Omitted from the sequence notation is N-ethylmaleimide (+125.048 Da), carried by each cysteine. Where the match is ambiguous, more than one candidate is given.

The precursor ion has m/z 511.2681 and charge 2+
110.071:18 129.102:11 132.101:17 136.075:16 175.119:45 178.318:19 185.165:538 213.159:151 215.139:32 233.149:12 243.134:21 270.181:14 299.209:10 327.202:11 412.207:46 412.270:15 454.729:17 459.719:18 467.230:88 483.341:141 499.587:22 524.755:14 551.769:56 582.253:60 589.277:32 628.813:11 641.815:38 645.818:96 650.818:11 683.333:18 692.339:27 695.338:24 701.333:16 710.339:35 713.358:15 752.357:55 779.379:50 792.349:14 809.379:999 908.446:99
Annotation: 175.119 (y1 +R) | 582.253 (y4 +DYE) | 695.338 (y5 +L) | 752.357 (y6 +G) | 809.379 (y7 +G) | 908.446 (y8 +V) | 454.729 (y8(2+)) | 213.159 (b2 +LV) | 270.181 (b3 +G) | 327.202 (b4 +G) | 792.349 (y7-17) | 185.165 (a2) | 299.209 (a4) | 136.075 (imm. Y)
Putative peptide: LVGGLDYER, 0.99
Elemental formula: C45H72N12O15
Matched intensity: 70%
Bond coverage: 6 of 8
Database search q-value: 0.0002
Measured neutral mass: 1020.522 Da
Specificity: one end was not made by the enzyme

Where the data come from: Species in the dataset: Yarrowia lipolytica and Rhodotorula toruloides. Cryomilled cells lysed in SDS, reduced, NEM-alkylated, methanol-chloroform precipitated, UPS2 spiked, LysC/trypsin digested, medium-pH reverse-phase fractionated into 24 fractions; label-free DDA on nLC-1200 with Orbitrap Fusion Lumos, 90-min gradient. Sample conditions: strain: IFO0880; material: cells; method: label-free data-dependent acquisition, Orbitrap Fusion Lumos. The protease here was trypsin. Fragmentation was done with HCD.